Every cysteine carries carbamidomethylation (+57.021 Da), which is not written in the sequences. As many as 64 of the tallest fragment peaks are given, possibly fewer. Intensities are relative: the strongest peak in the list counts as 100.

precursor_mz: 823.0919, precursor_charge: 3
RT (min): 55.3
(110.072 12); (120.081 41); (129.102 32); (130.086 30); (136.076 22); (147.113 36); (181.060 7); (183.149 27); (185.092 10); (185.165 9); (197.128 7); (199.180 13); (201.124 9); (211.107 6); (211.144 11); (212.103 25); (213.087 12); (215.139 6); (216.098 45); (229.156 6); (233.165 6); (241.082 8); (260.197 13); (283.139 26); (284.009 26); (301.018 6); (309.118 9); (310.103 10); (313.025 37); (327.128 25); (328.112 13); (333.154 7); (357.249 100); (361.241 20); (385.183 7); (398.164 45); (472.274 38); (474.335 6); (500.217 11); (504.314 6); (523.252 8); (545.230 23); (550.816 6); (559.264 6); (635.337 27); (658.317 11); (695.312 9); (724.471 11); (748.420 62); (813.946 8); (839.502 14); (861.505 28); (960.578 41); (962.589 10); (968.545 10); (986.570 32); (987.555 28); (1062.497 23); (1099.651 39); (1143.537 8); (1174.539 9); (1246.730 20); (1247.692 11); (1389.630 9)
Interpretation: SQFSYQHAIEESVVLIYDPIK with an M+1 precursor
Estimated confidence: probable
PTMs: none; Theoretical neutral mass: 2465.2478 Da; Intensity explained: 50%; Cleavages seen: 10 of 20; Taxon: Homo sapiens; Stretches of unproven order: S1-Q2, F3-I9, E10-V13
Fragment ions: y3 (357.249) | y6 (748.420) | b2 (216.098) | imm(F) (120.081) | y8 (960.578) | y4 (472.274) | y1 (147.113) | y1-H2O (129.102) | y1-NH3 (130.086) | y7 (861.505) | y5 (635.337) | internal PI-CO (183.149) | b9 (1062.497) | imm(Y) (136.076) | y2 (260.197) | imm(H) (110.072) | internal DP (213.087) | internal PI (211.144) | internal DP-CO (185.092) | b12-H2O++ (695.312)

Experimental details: The biological source of the sample is Homo sapiens. Note that fragmentation was by HCD.